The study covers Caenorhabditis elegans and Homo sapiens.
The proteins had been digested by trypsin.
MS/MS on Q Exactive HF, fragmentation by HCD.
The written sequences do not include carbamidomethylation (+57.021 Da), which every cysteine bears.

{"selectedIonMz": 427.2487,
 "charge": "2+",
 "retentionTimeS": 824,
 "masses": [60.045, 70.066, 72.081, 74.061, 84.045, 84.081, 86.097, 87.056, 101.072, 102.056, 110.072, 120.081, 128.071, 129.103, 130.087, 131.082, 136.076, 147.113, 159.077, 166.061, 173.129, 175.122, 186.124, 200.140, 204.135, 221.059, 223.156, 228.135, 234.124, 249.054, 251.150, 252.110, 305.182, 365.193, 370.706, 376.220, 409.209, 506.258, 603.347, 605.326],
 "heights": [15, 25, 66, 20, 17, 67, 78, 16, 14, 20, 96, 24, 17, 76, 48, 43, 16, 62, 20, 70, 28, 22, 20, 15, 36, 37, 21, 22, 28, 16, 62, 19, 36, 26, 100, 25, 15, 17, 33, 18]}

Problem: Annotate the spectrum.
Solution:
ion	m/z
y1	147.113
y2	204.135
y3	305.182
y4	376.220
y6	603.347
y7^2+	370.706
b2	251.150
b3	365.193
y1-H2O	129.103
y1-NH3	130.087
y2-H2O	186.124
a2	223.156
TG-CO internal	131.082
TG internal	159.077
NI-CO internal	200.140
NI internal	228.135
HN internal	252.110
T immonium	74.061
K-NH3 immonium	84.081
L/I immonium	86.097
N immonium	87.056
H immonium	110.072

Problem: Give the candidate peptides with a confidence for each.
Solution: IHNIATGK
Reliability: confident, 99%

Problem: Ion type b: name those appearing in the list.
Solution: b2 and b3.